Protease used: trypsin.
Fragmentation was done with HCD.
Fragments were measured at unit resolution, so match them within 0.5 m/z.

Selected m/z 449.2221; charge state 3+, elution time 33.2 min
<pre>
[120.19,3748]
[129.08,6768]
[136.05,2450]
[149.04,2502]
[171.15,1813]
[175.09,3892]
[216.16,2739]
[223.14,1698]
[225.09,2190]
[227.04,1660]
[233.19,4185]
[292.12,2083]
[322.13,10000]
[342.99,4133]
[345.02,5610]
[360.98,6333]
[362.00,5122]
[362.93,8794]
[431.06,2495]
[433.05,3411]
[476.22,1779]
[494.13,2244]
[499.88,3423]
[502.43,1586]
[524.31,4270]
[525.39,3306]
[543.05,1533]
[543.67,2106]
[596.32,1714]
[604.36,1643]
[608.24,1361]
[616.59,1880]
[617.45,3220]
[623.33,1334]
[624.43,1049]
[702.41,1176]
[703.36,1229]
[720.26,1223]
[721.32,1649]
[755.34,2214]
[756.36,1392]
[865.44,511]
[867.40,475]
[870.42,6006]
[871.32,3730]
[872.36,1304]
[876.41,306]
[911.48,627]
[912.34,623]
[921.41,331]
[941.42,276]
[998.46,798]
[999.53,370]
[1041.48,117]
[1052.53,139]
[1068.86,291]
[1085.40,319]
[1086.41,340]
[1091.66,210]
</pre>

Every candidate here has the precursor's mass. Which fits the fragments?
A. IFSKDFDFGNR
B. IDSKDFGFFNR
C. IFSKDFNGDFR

Best fit: C
Compare the matched b and y ions: 10 for A, 3 for B and 12 for C.

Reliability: very strong
Interpreted peaks: y2 322.13, y7 870.42, a2 233.19, y1 175.09, imm. F 120.19, y7 13C 871.32, y8(2+) 499.88, y4 494.13, y6 755.34, y9(2+) 543.67, y10(2+) 616.59, b4 476.22, b6-NH3 721.32, y6 13C 756.36, y5 608.24, y8 998.46, y8 13C 999.53, y9 1085.40